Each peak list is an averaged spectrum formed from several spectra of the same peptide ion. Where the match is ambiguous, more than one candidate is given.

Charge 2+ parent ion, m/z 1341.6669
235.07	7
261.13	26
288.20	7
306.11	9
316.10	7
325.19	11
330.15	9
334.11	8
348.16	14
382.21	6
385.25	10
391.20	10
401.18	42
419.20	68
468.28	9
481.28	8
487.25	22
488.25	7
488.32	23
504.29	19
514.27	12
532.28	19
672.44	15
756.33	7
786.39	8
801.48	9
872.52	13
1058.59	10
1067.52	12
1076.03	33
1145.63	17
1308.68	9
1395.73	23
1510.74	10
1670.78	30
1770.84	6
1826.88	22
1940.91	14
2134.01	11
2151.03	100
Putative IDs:
1. LM[+15.9949]SAIPLNGVC[+57.0215]DSYSWAEAISLLR, 99%
Chemical formula: C118H188N30O37S2 | Calculated monoisotopic mass: 2681.3193 Da | Matched intensity: 91% | Protein: Uridylate kinase (pyrH, P0A7E9) | Protein positions: 104-127 | Order not shown by the fragments: L1-M2, P6-L7, G9-V10, A19-I20, S21-L22, L23-R24
Marked peaks:
internal M[+15.9949]S: 235.07
b2: 261.13
y2: 288.20
internal M[+15.9949]SA: 306.11
internal PLN: 325.19
b3-H2O: 330.15
b3: 348.16
internal PLNG: 382.21
internal AISL: 385.25
a4: 391.20
b4-H2O: 401.18
b4: 419.20
b5-CH4SO: 468.28
internal PLNGV: 481.28
y4: 488.32
a5: 504.29
b5-H2O: 514.27
b5: 532.28
y6: 672.44
y7: 801.48
y8: 872.52
y9: 1058.59
y19-NH3^2+: 1067.52
y19^2+: 1076.03
y10: 1145.63
y11: 1308.68
y12: 1395.73
y13: 1510.74
y14: 1670.78
y16: 1826.88
y17: 1940.91
y19-NH3: 2134.01
y19: 2151.03

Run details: The analysed material came from Escherichia coli. Precursors were fragmented using HCD.